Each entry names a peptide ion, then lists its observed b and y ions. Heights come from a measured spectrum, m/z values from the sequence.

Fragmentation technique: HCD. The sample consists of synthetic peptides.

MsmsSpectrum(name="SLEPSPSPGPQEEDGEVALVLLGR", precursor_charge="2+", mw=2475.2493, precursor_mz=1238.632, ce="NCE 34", ms2=[
    (889.968,100.0,"y17++"),
    (1026.631,47.5,"y10"),
    (458.309,34.4,"y4"),
    (1778.928,34.0,"y17"),
    (1141.658,26.8,"y11"),
    (1270.700,23.1,"y12"),
    (741.498,22.6,"y7"),
    (1624.854,21.7,"y15"),
    (345.224,21.6,"y3"),
    (1399.743,21.1,"y13"),
    (557.377,20.7,"y5"),
    (175.119,19.6,"y1"),
    (201.123,19.4,"b2"),
    (232.140,19.2,"y2"),
    (982.010,15.1,"y19++"),
    (812.931,14.9,"y15++"),
    (670.461,13.7,"y6"),
    (840.567,12.5,"y8"),
    (1681.875,12.0,"y16"),
    (330.166,11.7,"b3"),
    (933.484,11.2,"y18++"),
    (1963.013,7.7,"y19"),
    (1074.053,7.3,"y21++"),
    (969.609,4.3,"y9"),
    (427.219,3.1,"b4")
])

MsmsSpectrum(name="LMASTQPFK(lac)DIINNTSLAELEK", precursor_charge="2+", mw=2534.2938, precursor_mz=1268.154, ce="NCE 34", ms2=[
    (245.132,100.0,"b2"),
    (1118.569,73.8,"y10"),
    (316.169,53.7,"b3"),
    (1231.653,49.7,"y11"),
    (589.319,45.5,"y5"),
    (1904.001,42.4,"y16"),
    (518.282,41.6,"y4"),
    (789.435,37.2,"y7"),
    (1459.764,36.1,"y13"),
    (1004.526,34.2,"y9"),
    (389.239,32.0,"y3"),
    (702.403,28.1,"y6"),
    (1344.737,27.1,"y12"),
    (890.483,21.8,"y8"),
    (632.307,19.9,"b6"),
    (276.155,18.3,"y2"),
    (504.249,17.6,"b5"),
    (147.113,17.2,"y1"),
    (1659.880,15.2,"y14"),
    (1191.571,12.8,"b10"),
    (876.428,11.2,"b8"),
    (403.201,9.1,"b4")
])

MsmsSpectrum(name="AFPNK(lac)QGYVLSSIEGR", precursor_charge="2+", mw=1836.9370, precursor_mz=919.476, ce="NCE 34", ms2=[
    (1080.568,100.0,"y10"),
    (1208.627,59.7,"y11"),
    (761.415,46.0,"y7"),
    (648.331,39.6,"y6"),
    (860.484,39.6,"y8"),
    (1408.743,27.3,"y12"),
    (232.140,23.4,"y2"),
    (810.423,23.4,"y14++"),
    (1023.547,20.9,"y9"),
    (561.299,15.1,"y5"),
    (1619.839,14.1,"y14"),
    (361.183,13.8,"y3"),
    (1522.786,13.1,"y13"),
    (175.119,10.9,"y1"),
    (630.325,7.1,"b5"),
    (474.267,6.8,"y4"),
    (219.113,5.4,"b2"),
    (1190.620,5.1,"b10"),
    (316.166,4.7,"b3"),
    (704.875,2.8,"y12++"),
    (815.405,2.3,"b7"),
    (512.277,2.0,"y9++"),
    (883.957,1.9,"y15++"),
    (758.383,1.7,"b6"),
    (430.208,1.1,"b4"),
    (832.420,1.0,"b15++"),
    (1364.684,1.0,"b12"),
    (761.897,0.9,"y13++"),
    (595.814,0.8,"b10++")
])

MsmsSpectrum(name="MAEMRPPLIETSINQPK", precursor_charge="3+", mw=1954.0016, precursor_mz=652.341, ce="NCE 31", ms2=[
    (912.488,100.0,"y16++"),
    (244.166,91.7,"y2"),
    (147.113,78.4,"y1"),
    (876.969,77.8,"y15++"),
    (203.085,70.3,"b2"),
    (926.459,61.9,"b8"),
    (787.431,59.7,"y7"),
    (916.473,37.4,"y8"),
    (1039.543,34.4,"b9"),
    (486.267,32.3,"y4"),
    (358.665,30.1,"b6++"),
    (812.448,26.9,"y14++"),
    (619.269,24.7,"b5"),
    (332.127,22.3,"b3"),
    (407.191,20.9,"b7++"),
    (599.351,19.8,"y5"),
    (1029.557,19.1,"y9"),
    (746.928,18.9,"y13++"),
    (686.383,17.6,"y6"),
    (463.733,13.7,"b8++"),
    (620.351,4.7,"y11++"),
    (1168.585,4.1,"b10"),
    (668.877,3.7,"y12++"),
    (1336.747,3.4,"y12"),
    (463.168,3.1,"b4"),
    (458.740,2.1,"y8++"),
    (520.275,2.0,"b9++")
])

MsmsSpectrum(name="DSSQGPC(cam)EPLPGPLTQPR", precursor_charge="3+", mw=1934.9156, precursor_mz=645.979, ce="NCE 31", ms2=[
    (175.119,100.0,"y1"),
    (865.489,61.8,"y8"),
    (356.211,35.8,"y6++"),
    (433.248,29.1,"y8++"),
    (768.436,26.1,"y7"),
    (400.230,18.9,"y3"),
    (711.415,13.2,"y6"),
    (501.278,13.0,"y4"),
    (384.722,10.0,"y7++"),
    (203.066,9.6,"b2"),
    (1071.441,7.8,"b10"),
    (1075.626,7.6,"y10"),
    (958.357,5.4,"b9"),
    (614.362,5.0,"y5"),
    (861.304,4.9,"b8"),
    (572.231,3.6,"b6"),
    (475.178,2.8,"b5"),
    (251.143,2.3,"y4++"),
    (978.573,2.0,"y9"),
    (418.157,1.4,"b4"),
    (732.262,0.4,"b7")
])

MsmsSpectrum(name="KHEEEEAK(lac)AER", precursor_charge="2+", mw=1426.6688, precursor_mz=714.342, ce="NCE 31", ms2=[
    (650.294,100.0,"y10++"),
    (175.119,23.2,"y1"),
    (266.161,22.1,"b2"),
    (646.352,17.0,"y5"),
    (395.204,9.1,"b3"),
    (1033.480,8.9,"y8"),
    (375.199,8.9,"y3"),
    (904.437,8.2,"y7"),
    (1162.522,6.6,"y9"),
    (575.315,4.3,"y4"),
    (524.246,3.6,"b4"),
    (304.162,3.0,"y2"),
    (853.369,2.0,"b7"),
    (775.394,1.9,"y6"),
    (782.332,1.5,"b6")
])

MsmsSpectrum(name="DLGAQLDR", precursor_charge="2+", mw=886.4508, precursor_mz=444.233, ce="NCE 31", ms2=[
    (659.347,100.0,"y6"),
    (175.119,24.0,"y1"),
    (229.118,23.2,"b2"),
    (531.289,17.4,"y4"),
    (286.140,14.8,"b3"),
    (403.230,13.8,"y3"),
    (602.326,10.9,"y5"),
    (290.146,6.1,"y2"),
    (357.177,2.5,"b4"),
    (266.148,1.8,"y4++"),
    (386.719,1.4,"y7++"),
    (330.177,1.2,"y6++"),
    (301.666,1.0,"y5++"),
    (485.235,0.8,"b5"),
    (772.431,0.4,"y7"),
    (713.346,0.3,"b7"),
    (598.320,0.2,"b6")
])

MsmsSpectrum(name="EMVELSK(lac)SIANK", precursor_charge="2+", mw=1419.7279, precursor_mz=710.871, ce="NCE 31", ms2=[
    (147.113,100.0,"y1"),
    (261.090,37.0,"b2"),
    (819.457,36.1,"y7"),
    (1061.584,34.3,"y9"),
    (532.309,33.2,"y5"),
    (932.541,29.8,"y8"),
    (332.193,26.8,"y3"),
    (261.156,26.1,"y2"),
    (410.232,16.9,"y7++"),
    (545.278,15.9,"b9++"),
    (976.466,15.8,"b8"),
    (445.220,14.1,"b7++"),
    (445.277,12.5,"y4"),
    (360.159,12.5,"b3"),
    (732.425,9.4,"y6"),
    (602.285,9.1,"b5"),
    (488.736,6.2,"b8++"),
    (466.774,2.7,"y8++"),
    (489.201,1.3,"b4"),
    (1274.630,1.0,"b11")
])

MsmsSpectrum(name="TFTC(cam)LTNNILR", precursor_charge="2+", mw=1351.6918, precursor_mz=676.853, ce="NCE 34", ms2=[
    (175.119,100.0,"y1"),
    (730.421,38.0,"y6"),
    (1104.583,37.2,"y9"),
    (843.505,27.8,"y7"),
    (1003.535,27.8,"y8"),
    (249.123,26.8,"b2"),
    (288.203,21.9,"y2"),
    (629.373,13.1,"y5"),
    (515.330,9.1,"y4")
])

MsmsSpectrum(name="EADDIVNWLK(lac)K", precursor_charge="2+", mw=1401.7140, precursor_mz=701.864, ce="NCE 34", ms2=[
    (347.229,100.0,"y2"),
    (859.504,94.1,"y6"),
    (760.435,77.6,"y5"),
    (460.313,45.0,"y3"),
    (646.392,34.3,"y4"),
    (147.113,29.5,"y1"),
    (431.141,25.3,"b4"),
    (1202.642,23.0,"y9"),
    (972.588,17.6,"y7"),
    (1087.615,16.3,"y8"),
    (201.087,14.0,"b2"),
    (544.225,7.5,"b5"),
    (316.114,4.7,"b3"),
    (1273.679,2.4,"y10"),
    (643.293,1.9,"b6"),
    (1056.500,1.7,"b9")
])

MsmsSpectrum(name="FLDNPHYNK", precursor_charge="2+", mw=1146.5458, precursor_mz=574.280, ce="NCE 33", ms2=[
    (887.401,100.0,"y7"),
    (887.405,100.0,"b7"),
    (658.331,85.9,"y5"),
    (261.156,49.7,"y2"),
    (261.160,49.7,"b2"),
    (424.219,32.6,"y3"),
    (561.278,32.1,"y4"),
    (1000.485,27.0,"y8"),
    (772.374,25.1,"y6"),
    (376.187,16.0,"b3"),
    (147.113,15.6,"y1"),
    (444.204,11.1,"y7++"),
    (444.206,11.1,"b7++"),
    (500.746,7.4,"y8++"),
    (386.690,7.0,"y6++"),
    (329.669,5.7,"y5++")
])

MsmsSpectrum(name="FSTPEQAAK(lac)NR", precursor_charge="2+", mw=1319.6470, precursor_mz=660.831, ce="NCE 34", ms2=[
    (587.297,100.0,"y10++"),
    (175.119,38.6,"y1"),
    (1173.586,30.8,"y10"),
    (985.506,23.5,"y8"),
    (759.411,13.6,"y6"),
    (493.257,9.9,"y8++"),
    (631.352,9.8,"y5"),
    (888.453,6.6,"y7"),
    (560.315,6.5,"y4"),
    (489.278,3.7,"y3"),
    (1086.554,2.9,"y9"),
    (235.108,2.6,"b2"),
    (336.155,2.5,"b3"),
    (289.162,1.9,"y2")
])

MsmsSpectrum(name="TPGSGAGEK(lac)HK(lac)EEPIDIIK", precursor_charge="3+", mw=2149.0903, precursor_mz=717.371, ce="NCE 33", ms2=[
    (1002.500,100.0,"b18++"),
    (199.108,76.7,"b2"),
    (147.113,59.7,"y1"),
    (187.144,42.1,"y3++"),
    (528.241,33.3,"b7"),
    (343.161,30.4,"b4"),
    (775.360,26.6,"b14++"),
    (1194.575,20.1,"b11"),
    (647.356,19.5,"y10++"),
    (1323.618,17.3,"b12"),
    (256.129,11.0,"b3")
])